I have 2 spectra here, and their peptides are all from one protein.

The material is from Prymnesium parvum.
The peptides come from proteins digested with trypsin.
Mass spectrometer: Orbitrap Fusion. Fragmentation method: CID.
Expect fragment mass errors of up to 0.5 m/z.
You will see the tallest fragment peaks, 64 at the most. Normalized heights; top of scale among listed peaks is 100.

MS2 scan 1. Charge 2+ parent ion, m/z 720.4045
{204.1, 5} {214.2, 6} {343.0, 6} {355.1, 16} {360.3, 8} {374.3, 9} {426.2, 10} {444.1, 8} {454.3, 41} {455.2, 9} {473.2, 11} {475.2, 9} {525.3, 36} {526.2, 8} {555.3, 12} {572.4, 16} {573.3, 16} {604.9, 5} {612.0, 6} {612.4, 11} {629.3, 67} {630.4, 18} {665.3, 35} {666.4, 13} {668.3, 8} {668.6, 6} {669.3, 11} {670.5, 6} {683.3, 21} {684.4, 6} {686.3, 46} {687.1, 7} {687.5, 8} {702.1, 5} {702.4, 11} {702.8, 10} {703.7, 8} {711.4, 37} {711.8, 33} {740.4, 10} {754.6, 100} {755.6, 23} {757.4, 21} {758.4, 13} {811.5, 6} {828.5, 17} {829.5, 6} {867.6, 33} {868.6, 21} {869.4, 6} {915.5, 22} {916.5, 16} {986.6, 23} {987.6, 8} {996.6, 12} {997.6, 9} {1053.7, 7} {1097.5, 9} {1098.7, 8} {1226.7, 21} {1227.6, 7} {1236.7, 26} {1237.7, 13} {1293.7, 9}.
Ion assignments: 360.3 [y4+]; 754.6 [y8+]; 867.6 [y9+]; 996.6 [y10+]; 1226.7 [y12+]; 214.2 [b2+]; 573.3 [b5+]; 686.3 [b6+]; 1293.7 [b13+]; 604.9 [y12-H2O++]; 426.2 [b4-H2O+]; 555.3 [b5-H2O+]; 668.3 [b6-H2O+]; 669.3 [b6-NH3+]; 711.4 [precursor-H2O++]; 670.5 [b6-NH3+ M+1]; 755.6 [y8+ M+1]; 868.6 [y9+ M+1]; 997.6 [y10+ M+1]; 1227.6 [y12+ M+1]
Likeliest peptide: NVETEIPLALGGVK, probability 99%

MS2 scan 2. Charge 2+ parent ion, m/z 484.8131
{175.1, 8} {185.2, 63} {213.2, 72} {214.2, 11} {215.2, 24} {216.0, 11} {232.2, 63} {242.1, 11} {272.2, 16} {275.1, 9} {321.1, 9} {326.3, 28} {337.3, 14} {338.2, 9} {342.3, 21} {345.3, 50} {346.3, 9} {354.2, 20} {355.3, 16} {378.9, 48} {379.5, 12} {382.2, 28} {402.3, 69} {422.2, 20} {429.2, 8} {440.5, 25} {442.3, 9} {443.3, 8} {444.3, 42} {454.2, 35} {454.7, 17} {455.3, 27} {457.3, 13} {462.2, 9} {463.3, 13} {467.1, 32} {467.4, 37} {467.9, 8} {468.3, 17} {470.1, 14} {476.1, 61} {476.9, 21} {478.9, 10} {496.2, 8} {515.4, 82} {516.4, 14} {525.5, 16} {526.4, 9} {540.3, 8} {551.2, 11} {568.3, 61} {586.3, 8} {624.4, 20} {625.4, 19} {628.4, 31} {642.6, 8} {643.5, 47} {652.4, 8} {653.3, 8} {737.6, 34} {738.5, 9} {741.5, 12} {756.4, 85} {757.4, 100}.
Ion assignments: 175.1 [y1+]; 232.2 [y2+]; 345.3 [y3+]; 444.3 [y4+]; 515.4 [y5+]; 643.5 [y6+]; 756.4 [y7+]; 378.9 [y7++]; 213.2 [b2+]; 326.3 [b3+]; 525.5 [b5+]; 624.4 [b6+]; 737.6 [b7+]; 215.2 [y2-NH3+]; 185.2 [a2+]; 476.1 [precursor-H2O++]; 516.4 [y5+ M+1]; 738.5 [b7+ M+1]
Likeliest peptide: VLLQAVLGR, probability 99%

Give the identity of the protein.
PKZILLA-1 giant polyketide synthase (PKZILLA-1, A0AB34IYJ6).